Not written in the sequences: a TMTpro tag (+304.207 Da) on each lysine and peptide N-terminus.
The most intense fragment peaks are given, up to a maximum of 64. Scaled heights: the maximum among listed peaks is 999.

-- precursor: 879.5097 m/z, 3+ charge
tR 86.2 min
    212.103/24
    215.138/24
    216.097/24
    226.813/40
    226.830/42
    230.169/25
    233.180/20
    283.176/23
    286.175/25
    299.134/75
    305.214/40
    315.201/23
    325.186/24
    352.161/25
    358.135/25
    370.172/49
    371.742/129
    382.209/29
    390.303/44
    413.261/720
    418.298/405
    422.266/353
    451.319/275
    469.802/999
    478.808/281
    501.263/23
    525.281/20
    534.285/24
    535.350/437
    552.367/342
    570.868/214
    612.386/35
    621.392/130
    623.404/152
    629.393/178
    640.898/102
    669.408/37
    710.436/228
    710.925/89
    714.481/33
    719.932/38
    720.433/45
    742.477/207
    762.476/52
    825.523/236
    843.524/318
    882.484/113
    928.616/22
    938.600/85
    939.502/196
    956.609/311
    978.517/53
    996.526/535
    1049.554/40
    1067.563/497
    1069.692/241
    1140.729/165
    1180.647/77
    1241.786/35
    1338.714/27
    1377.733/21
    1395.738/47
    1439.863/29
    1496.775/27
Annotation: internal PN at 212.10; internal IT at 215.14; internal TGG at 216.10; internal LAT at 286.18; intact tag at 305.21; internal PNI at 325.19; a1 at 390.30; b1 at 418.30; y1 at 451.32; y9-H2O++ at 525.28; y9++ at 534.29; y2 at 552.37; y3 at 623.40; b3 at 629.39; y4 at 710.44; a4 at 714.48; b4 at 742.48; b5 at 843.52; y6 at 882.48; a6 at 928.62; b6-H2O at 938.60; y7 at 939.50; b6 at 956.61; y8-H2O at 978.52; y8 at 996.53; y9-H2O at 1049.55; y9 at 1067.56; b7 at 1069.69; b8 at 1140.73; y10 at 1180.65; b9 at 1241.79; y12 at 1338.71; y13-H2O at 1377.73; y13 at 1395.74; y14 at 1496.78
Matches:
1. LPNITILATGGTIAGGGDSATK (confidence 99%)
Modified residues: only the fixed ones
Calculated monoisotopic mass: 2635.5042 Da
Explained intensity: 53%
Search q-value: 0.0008

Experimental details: The enzyme used for digestion was trypsin. Analysis was carried out on Orbitrap Fusion Lumos.